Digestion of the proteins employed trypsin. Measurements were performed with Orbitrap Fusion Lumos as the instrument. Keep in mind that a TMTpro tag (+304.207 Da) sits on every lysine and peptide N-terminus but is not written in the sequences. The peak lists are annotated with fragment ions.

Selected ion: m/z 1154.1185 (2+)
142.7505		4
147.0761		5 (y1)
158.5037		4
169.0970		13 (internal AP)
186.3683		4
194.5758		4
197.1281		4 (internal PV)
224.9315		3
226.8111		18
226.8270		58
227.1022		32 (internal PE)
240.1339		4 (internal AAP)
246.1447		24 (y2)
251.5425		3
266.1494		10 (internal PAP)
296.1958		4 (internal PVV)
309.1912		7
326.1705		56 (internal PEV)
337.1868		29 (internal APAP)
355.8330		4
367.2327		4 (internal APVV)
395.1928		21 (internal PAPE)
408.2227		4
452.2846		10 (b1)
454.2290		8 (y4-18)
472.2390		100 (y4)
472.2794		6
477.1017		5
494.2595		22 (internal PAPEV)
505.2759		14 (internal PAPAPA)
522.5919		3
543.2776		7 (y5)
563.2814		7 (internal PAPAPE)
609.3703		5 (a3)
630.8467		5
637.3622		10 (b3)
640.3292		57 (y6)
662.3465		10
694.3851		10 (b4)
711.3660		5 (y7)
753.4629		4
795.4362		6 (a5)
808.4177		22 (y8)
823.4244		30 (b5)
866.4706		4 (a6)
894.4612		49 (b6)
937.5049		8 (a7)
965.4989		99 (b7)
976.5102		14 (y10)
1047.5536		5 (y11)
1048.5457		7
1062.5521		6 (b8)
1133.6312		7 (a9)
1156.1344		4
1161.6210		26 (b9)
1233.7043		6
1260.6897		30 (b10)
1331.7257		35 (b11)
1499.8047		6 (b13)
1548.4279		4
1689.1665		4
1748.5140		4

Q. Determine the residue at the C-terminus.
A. It is glutamine (Q).

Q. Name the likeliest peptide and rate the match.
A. FGQGEAAPVVAPAPAPAPEVQ [high]

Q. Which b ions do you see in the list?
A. b1, b3, b4, b5, b6, b7, b8, b9, b10, b11 and b13.

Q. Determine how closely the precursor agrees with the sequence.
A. Theoretical m/z = 1154.1188, thus error = -0.3 ppm.

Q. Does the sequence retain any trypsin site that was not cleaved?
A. Count: 0.

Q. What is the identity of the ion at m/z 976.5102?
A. The peak at m/z 976.5102 is y10: the last 10 residues (PAPAPAPEVQ), charge 1+.